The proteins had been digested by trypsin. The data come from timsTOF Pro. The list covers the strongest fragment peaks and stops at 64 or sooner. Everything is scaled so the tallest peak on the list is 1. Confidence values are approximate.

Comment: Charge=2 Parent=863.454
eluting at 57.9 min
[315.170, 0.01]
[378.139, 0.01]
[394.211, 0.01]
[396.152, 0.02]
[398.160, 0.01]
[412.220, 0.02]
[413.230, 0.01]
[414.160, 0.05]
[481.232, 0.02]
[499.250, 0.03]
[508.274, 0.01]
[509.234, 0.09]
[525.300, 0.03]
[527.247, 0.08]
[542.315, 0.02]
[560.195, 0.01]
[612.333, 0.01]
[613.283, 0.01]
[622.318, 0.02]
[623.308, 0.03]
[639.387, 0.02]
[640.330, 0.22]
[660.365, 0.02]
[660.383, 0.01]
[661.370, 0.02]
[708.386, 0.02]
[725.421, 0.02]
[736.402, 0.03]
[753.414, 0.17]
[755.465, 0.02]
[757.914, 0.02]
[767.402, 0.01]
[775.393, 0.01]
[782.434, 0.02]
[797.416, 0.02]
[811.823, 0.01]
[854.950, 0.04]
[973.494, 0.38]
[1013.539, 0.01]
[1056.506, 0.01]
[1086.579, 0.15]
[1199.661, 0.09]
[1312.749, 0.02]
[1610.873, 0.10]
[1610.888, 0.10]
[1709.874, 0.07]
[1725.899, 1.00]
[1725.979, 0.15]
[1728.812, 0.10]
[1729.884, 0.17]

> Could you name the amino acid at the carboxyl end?
R, arginine.

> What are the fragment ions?
396.15 b4-18
412.22 int(PNSL)
414.16 b4
499.25 a5
509.23 b5-18
525.30 int(PNSLL)
527.25 b5
612.33 a6
622.32 b6-18
623.31 b6-17
640.33 b6
660.37 y5
725.42 a7
753.41 b7
775.39 y6
973.49 y8
1086.58 y9
1199.66 y10
1312.75 y11
1610.87 y14
1725.90 parent

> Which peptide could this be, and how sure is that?
DPNSLLIPTDVEKER (99%)

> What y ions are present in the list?
y5, y6, y8, y9, y10, y11 and y14.

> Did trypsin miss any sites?
The count is 1, after K13.

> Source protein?
TonB-dependent receptor, plug (Fjoh_1438, A5FJZ8), residues 557 to 571.

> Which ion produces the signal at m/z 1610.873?
At m/z 1610.873: y14, corresponding to the last 14 residues (PNSLLIPTDVEKER), charge 1+.